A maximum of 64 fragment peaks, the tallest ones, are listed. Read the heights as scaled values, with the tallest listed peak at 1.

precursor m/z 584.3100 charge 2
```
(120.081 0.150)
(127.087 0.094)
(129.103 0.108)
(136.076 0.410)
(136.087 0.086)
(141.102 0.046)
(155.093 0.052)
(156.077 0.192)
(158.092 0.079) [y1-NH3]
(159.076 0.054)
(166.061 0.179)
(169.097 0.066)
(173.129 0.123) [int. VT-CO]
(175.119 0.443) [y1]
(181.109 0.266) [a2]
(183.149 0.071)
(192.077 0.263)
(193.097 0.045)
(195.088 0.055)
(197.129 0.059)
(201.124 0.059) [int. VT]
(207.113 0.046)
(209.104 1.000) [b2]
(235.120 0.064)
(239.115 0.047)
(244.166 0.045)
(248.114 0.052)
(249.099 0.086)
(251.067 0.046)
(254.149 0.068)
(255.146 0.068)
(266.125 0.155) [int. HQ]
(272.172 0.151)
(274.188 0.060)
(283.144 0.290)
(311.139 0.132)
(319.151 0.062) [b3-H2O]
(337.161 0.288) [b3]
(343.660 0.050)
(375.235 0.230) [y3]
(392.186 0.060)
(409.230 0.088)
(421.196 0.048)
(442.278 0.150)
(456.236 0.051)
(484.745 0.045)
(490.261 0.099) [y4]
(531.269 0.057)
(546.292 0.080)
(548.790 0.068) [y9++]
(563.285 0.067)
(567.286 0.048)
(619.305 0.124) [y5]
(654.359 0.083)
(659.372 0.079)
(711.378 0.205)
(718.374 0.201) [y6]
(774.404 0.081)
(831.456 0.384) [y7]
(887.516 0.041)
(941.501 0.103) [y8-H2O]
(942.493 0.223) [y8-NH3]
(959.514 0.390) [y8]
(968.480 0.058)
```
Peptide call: AHQLVEDVTR 99%
PTMs: none
Chemical formula: C49H82N16O17
Calculated mass: 1166.6044 Da
Mass error: +0.9 ppm
Explained intensity: 50%
Backbone bonds with an ion: 8 of 9
Order not fixed by the main ion series: V8-T9

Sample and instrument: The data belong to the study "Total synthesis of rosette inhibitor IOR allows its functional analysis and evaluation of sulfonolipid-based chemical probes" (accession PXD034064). Proteins were subjected to digestion with trypsin.